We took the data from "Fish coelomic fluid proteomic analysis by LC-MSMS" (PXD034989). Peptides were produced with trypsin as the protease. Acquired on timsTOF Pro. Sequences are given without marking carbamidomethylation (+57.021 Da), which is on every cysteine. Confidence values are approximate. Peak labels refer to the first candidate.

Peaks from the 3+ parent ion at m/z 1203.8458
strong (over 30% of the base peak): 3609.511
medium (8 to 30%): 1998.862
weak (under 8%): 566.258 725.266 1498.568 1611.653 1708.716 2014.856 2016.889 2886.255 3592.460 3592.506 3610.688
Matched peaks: p = 3609.511, y17 = 1998.862, b14 = 1611.653, y6 = 725.266, b13 = 1498.568, b15 = 1708.716, b6 = 566.258
Top candidate: SGHGQVAFM[Oxidation]CYDEIPPSEMQSYQLLCMDGSR
Confidence: about even
Measured neutral mass: 3608.516 Da